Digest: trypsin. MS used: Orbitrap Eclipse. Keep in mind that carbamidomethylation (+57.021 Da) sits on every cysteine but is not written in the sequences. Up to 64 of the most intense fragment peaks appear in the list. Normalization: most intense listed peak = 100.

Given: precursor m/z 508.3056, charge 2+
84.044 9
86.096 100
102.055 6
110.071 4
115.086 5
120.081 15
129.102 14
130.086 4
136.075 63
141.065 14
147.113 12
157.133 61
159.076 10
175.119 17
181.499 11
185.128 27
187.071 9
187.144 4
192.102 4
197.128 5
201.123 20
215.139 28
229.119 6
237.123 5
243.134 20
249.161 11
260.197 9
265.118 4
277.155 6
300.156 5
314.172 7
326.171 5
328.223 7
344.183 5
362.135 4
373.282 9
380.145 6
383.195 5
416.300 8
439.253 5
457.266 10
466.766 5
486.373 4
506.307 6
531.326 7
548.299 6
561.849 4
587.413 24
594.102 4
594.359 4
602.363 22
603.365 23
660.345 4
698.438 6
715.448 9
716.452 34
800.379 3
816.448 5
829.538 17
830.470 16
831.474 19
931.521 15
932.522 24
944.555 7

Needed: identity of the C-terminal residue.
K, lysine.

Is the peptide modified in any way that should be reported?
No, none.

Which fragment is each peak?
147.113 = y1, 260.197 = y2, 373.282 = y3, 587.413 = y5, 716.452 = y6, 829.538 = y7, 944.555 = y8, 187.071 = b2, 300.156 = b3, 129.102 = y1-H2O, 130.086 = y1-NH3, 698.438 = y6-H2O, 159.076 = a2, 326.171 = internal-LET-H2O, 328.223 = internal-TIL, 344.183 = internal-LET, 457.266 = internal-LETI, 84.044 = imm(E-H2O), 86.096 = imm(L/I), 102.055 = imm(E)

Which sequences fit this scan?
ADLETILIK, 0.99
Likely interfering peptide: ALELYTDIADIKR (3+, m/z 507.62): 175.119 = y1, 185.128 = b2, 314.172 = b3, 416.300 = y3, 531.326 = y4, 602.363 = y5, 715.448 = y6, 830.470 = y7, 931.521 = y8